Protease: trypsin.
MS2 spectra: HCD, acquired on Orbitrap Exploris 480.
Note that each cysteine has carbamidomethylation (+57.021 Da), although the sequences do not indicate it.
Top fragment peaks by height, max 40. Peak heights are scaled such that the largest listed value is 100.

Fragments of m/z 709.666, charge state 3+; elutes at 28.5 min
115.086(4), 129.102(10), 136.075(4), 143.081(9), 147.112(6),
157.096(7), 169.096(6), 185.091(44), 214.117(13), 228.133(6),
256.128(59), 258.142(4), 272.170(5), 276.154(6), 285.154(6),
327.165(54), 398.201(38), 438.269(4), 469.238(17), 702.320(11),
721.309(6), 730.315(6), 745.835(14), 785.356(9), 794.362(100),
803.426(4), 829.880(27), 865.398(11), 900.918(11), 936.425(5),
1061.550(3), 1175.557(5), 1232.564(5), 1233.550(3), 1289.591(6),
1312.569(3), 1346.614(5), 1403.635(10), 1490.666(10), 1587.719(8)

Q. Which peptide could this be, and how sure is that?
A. (ac)-AAAAAAAPSGGGGGGEEERLEEK
Estimated confidence: 99%
Other possibilities: none in contention

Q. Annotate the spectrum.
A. y1+ = 147.11 | y2+ = 276.15 | y6+ = 803.43 | y10+ = 1175.56 | y11+ = 1232.56 | y12+ = 1289.59 | y13+ = 1346.61 | y14+ = 1403.64 | y14++ = 702.32 | y15+ = 1490.67 | y15++ = 745.84 | y16+ = 1587.72 | y16++ = 794.36 | y17++ = 829.88 | y18++ = 865.40 | y19++ = 900.92 | b2+ = 185.09 | b3+ = 256.13 | b4+ = 327.17 | b5+ = 398.20 | b6+ = 469.24 | y1-H2O+ = 129.10 | y2-H2O+ = 258.14 | y16-H2O++ = 785.36 | a2+ = 157.10 | a3+ = 228.13 | internal-AA-CO = 115.09 | internal-AA = 143.08 | internal-AP = 169.10 | internal-AAA = 214.12 | internal-AAAA = 285.15

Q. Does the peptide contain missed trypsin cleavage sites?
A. 1 missed, following R19.

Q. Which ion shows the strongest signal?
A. Ion: y16++. m/z: 794.362. Corresponds to the last 16 residues (PSGGGGGGEEERLEEK), charge 2+.

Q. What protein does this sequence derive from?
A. Isoform B of Methyl-CpG-binding protein 2 (MECP2, P51608-2), residues 2 to 24.

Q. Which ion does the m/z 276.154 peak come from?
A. Peak m/z 276.154 -> y2+: the last 2 residues (EK), charge 1+.